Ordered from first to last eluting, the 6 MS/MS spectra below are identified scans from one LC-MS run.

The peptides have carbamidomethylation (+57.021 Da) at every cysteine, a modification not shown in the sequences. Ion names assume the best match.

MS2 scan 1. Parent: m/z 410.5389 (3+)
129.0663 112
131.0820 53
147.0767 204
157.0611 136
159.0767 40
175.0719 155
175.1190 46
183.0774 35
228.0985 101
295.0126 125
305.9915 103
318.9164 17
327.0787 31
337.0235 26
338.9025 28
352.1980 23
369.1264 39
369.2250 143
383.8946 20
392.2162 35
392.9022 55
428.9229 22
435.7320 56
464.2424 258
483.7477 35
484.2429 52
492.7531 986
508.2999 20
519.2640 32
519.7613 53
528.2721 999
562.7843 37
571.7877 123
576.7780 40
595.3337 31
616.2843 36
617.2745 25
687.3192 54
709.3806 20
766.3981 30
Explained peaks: {"y1 +R": 175.1190, "y3 +PP": 369.2250, "y7²⁺": 392.2162, "y8²⁺ +S": 435.7320, "y9²⁺ +G": 464.2424, "y10²⁺ +G": 492.7531, "y11²⁺ +A": 528.2721, "y12²⁺ +S": 571.7877, "b2 +SS": 175.0719, "y3-NH3": 352.1980, "y4-NH3": 508.2999, "y5-NH3": 595.3337, "y6-NH3": 709.3806, "y7-NH3": 766.3981, "y10-H2O²⁺": 483.7477, "y10-NH3²⁺": 484.2429, "y11-H2O²⁺": 519.2640, "y11-NH3²⁺": 519.7613, "y12-H2O²⁺": 562.7843, "b2-H2O": 157.0611, "b3-H2O": 228.0985, "a2": 147.0767, "internal AG": 129.0663, "internal SA-CO": 131.0820, "internal SA": 159.0767}
Best hit: SSAGGSGNSRPPR (99%)

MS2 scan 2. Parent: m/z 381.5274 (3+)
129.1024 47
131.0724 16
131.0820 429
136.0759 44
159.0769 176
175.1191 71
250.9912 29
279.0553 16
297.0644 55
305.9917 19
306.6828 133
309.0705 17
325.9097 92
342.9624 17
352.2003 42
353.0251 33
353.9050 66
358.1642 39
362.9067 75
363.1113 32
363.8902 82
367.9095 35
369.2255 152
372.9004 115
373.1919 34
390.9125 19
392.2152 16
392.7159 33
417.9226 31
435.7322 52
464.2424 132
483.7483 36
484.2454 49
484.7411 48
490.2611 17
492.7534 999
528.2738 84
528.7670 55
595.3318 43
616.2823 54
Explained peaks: {"y1 +R": 175.1191, "y3 +PP": 369.2255, "y5²⁺ +SR": 306.6828, "y7²⁺ +GN": 392.2152, "y8²⁺ +S": 435.7322, "y9²⁺ +G": 464.2424, "y10²⁺ +G": 492.7534, "y11²⁺ +A": 528.2738, "b2 +SA": 159.0769, "y3-NH3": 352.2003, "y5-NH3": 595.3318, "y10-H2O²⁺": 483.7483, "y10-NH3²⁺": 484.2454, "a2": 131.0820}
Best hit: SAGGSGNSRPPR (99%)

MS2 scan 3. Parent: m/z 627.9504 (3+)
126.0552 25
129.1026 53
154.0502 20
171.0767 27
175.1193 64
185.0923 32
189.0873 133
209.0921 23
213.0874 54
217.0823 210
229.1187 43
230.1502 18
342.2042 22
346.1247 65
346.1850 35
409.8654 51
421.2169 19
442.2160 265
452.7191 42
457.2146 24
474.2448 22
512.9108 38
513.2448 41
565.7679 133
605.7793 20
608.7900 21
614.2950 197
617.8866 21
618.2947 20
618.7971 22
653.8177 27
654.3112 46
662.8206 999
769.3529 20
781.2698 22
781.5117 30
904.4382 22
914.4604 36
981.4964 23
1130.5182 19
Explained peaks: {"y1 +R": 175.1193, "y7": 904.4382, "y7²⁺": 452.7191, "y9 +PE": 1130.5182, "y9²⁺": 565.7679, "y10²⁺ +P": 614.2950, "y11²⁺ +P": 662.8206, "y13³⁺ +PD": 512.9108, "b2 +SE": 217.0823, "b3 +E": 346.1247, "y10-NH3²⁺": 605.7793, "y11-H2O²⁺": 653.8177, "y11-NH3²⁺": 654.3112, "a2": 189.0873, "internal PD-CO": 185.0923, "internal PD": 213.0874, "y13³⁺ M+1": 513.2448}
Best hit: SEEPDPPPEPMSEERR (90%)

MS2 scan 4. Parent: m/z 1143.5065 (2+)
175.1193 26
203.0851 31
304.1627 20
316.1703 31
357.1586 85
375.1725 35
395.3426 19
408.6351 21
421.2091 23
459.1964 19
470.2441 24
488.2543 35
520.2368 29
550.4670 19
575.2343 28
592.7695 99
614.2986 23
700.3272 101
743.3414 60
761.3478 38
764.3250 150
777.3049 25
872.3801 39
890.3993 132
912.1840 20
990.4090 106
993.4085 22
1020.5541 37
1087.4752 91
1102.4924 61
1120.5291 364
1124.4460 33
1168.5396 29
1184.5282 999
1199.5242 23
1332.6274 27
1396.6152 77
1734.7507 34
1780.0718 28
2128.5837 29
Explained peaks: {"y1 +R": 175.1193, "y2 +E": 304.1627, "y4 +SE": 520.2368, "y6 +PM(ox)": 764.3250, "y9 +PPE": 1087.4752, "y10 +P": 1184.5282, "y10²⁺": 592.7695, "y12 +PD": 1396.6152, "b2 +MA": 203.0851, "b3 +I": 316.1703, "b5 +TA": 488.2543, "b8 +GSE": 761.3478, "b9 +E": 890.3993, "b12 +PDP": 1199.5242, "y6-CH4SO": 700.3272, "y10-CH4SO": 1120.5291, "y16-CH4SO": 1734.7507, "b5-H2O": 470.2441, "b7-H2O": 614.2986, "b8-H2O": 743.3414, "b9-H2O": 872.3801, "internal PPPE": 421.2091}
Best hit: MAITAGSEEPDPPPEPM(ox)SEER (99%)

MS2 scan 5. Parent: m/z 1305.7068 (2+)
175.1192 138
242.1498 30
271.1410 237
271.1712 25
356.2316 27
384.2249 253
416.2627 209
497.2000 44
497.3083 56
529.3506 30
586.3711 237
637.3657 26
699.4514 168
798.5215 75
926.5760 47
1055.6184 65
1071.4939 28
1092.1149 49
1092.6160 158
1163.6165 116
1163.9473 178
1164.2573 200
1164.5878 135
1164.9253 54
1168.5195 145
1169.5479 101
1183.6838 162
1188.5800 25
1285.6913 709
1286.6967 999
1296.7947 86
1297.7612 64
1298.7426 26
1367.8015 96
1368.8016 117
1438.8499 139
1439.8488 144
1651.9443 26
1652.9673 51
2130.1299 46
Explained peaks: {"y1 +R": 175.1192, "y4 +GAL": 416.2627, "y5 +L": 529.3506, "y6 +G": 586.3711, "y7 +L": 699.4514, "y8 +V": 798.5215, "y9 +Q": 926.5760, "y10 +E": 1055.6184, "y11 +Q": 1183.6838, "y13 +AI": 1367.8015, "y14 +A": 1438.8499, "y16 +NV": 1651.9443, "y2-NH3": 271.1712, "internal VAA": 242.1498, "internal AAIQ": 384.2249, "y13 M+1": 1368.8016, "y14 M+1": 1439.8488}
Best hit: AQLIGTCSQNVAAIQEQVLGLGALR (99%)

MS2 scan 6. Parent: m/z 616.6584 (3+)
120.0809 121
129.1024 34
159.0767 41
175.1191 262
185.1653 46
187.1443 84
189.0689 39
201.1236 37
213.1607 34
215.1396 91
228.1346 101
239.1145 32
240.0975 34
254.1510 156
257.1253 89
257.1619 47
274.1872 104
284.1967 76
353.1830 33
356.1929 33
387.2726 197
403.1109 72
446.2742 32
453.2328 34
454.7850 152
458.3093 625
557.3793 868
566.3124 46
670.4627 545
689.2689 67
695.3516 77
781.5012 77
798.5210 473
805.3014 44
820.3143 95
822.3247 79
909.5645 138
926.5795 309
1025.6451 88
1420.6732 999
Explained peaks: {"y1 +R": 175.1191, "y2 +V": 274.1872, "y3 +L": 387.2726, "y4 +A": 458.3093, "y5 +V": 557.3793, "y6 +L": 670.4627, "y7 +Q": 798.5210, "y8 +Q": 926.5795, "y9 +V": 1025.6451, "y2-NH3": 257.1619, "y7-NH3": 781.5012, "b7-H2O": 805.3014, "internal LV-CO": 185.1653, "internal MG": 189.0689, "internal LV": 213.1607, "internal VQ": 228.1346, "internal QQ": 257.1253, "internal LVA": 284.1967, "internal VQQ": 356.1929}
Best hit: (ac)-TLCSMGMVQQLVALVR (99%)

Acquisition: Source organism: Homo sapiens. Acquired with HCD fragmentation.